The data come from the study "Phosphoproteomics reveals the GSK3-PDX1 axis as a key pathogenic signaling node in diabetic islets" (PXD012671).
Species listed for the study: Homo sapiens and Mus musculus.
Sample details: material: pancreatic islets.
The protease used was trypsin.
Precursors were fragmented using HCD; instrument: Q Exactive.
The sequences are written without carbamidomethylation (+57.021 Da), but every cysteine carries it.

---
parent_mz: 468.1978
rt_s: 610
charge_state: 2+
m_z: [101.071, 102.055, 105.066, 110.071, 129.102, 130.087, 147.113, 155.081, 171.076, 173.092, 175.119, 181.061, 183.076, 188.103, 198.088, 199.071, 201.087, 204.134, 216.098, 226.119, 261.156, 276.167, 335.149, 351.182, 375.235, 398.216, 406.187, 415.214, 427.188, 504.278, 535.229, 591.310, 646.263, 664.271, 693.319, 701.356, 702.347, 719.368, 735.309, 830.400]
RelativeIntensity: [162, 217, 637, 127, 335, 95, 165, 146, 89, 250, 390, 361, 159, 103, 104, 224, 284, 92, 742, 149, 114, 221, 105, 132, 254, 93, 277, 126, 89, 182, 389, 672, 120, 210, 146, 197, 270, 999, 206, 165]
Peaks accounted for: y_1 (175.119); y_2 (335.149); y_3 (406.187); y_4 (535.229); y_5 (664.271); y_6 (735.309); b_2 (201.087); y_5-18 (646.263); b_2-18 (183.076); a_1 (102.055); a_2 (173.092)
Candidate: EAAEEACR (confidence 0.99)
Modified residues: only the fixed ones; Matched intensity: 27%; Backbone bonds with an ion: 6 of 7; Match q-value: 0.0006; From protein: Mitochondrial intermediate peptidase (MIPEP, Q99797); Position in protein: 136-143; Observed mass: 934.381 Da; Order taken from the database: E1-A2